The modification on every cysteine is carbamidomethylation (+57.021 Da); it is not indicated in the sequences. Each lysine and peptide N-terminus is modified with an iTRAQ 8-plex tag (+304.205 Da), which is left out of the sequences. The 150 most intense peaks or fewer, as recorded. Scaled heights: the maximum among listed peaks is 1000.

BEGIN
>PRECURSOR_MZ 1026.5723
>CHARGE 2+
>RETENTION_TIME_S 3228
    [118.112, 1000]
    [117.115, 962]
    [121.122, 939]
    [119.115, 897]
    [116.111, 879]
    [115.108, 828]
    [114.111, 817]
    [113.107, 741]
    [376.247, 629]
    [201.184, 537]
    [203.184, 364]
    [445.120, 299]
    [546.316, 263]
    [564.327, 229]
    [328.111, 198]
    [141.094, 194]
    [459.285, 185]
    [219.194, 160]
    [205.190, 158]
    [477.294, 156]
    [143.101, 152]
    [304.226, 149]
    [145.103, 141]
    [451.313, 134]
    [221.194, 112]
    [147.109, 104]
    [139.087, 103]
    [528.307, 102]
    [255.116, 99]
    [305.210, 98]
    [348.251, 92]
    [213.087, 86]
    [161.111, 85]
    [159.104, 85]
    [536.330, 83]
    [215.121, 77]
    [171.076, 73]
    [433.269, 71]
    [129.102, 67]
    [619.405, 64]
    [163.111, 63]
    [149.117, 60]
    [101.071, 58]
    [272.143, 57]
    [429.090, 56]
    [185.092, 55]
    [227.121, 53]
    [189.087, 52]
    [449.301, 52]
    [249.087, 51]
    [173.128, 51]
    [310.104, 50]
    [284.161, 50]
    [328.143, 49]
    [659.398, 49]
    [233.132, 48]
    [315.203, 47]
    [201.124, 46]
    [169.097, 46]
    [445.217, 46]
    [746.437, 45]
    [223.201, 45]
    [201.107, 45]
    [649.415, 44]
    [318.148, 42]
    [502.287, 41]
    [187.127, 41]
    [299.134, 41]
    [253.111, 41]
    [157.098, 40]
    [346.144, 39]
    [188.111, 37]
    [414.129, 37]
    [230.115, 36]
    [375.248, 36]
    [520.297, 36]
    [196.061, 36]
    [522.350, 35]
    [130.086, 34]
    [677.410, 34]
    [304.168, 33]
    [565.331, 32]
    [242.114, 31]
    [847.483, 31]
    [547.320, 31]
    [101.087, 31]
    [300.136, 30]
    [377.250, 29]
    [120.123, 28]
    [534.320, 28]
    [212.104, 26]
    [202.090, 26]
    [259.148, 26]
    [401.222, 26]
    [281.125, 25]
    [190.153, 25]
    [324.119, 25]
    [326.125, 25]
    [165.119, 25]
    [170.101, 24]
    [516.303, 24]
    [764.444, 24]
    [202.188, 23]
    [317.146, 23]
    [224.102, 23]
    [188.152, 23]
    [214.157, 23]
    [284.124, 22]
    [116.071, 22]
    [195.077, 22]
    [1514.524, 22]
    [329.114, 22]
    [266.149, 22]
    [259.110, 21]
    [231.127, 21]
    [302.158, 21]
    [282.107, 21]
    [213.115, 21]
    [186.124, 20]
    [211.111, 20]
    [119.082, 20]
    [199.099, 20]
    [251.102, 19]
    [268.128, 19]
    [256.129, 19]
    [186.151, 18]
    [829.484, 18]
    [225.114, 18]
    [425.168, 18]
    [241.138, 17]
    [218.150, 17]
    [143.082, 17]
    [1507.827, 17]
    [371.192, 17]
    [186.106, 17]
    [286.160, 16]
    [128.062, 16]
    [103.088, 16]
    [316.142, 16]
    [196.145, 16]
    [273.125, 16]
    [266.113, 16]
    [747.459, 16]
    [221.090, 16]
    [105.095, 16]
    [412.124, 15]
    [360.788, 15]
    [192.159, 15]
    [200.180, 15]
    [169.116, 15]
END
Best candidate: ATSISTQLPDDPAK, 99%
Modifications: only the fixed ones
Molecular formula: C75[13C]14H150N22[15N]2O30
Explained intensity: 62%
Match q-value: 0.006
Measured neutral mass: 2051.130 Da
Order not shown by the fragments: T6-D11
Assignments:
m/z 118.11: reporter ion
m/z 117.12: reporter ion
m/z 121.12: reporter ion
m/z 119.12: reporter ion
m/z 116.11: reporter ion
m/z 115.11: reporter ion
m/z 114.11: reporter ion
m/z 113.11: reporter ion
m/z 376.25: b1
m/z 546.32: b3-H2O
m/z 564.33: b3
m/z 328.11: internal PDD
m/z 459.29: b2-H2O
m/z 477.29: b2
m/z 451.31: y1
m/z 305.21: whole tag
m/z 348.25: a1
m/z 536.33: a3
m/z 619.41: y3
m/z 101.07: Imm-Q
m/z 449.30: a2
m/z 659.40: b4-H2O
m/z 746.44: b5-H2O
m/z 649.42: a4
m/z 299.13: internal STQ-H2O
m/z 522.35: y2
m/z 677.41: b4
m/z 565.33: b3 isotope
m/z 847.48: b6-H2O
m/z 547.32: b3-H2O isotope
m/z 377.25: b1 isotope
m/z 120.12: reporter ion
m/z 764.44: b5
m/z 317.15: internal STQ
m/z 284.12: internal DPA
m/z 329.11: internal PDD isotope
m/z 425.17: internal PDDP

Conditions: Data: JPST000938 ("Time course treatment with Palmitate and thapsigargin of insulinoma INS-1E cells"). The material is from Rattus rattus. Sample conditions: material: INS-1E insulinoma cells; strain: INS-1E. Enzyme: trypsin. Measured on LTQ Orbitrap Velos (HCD).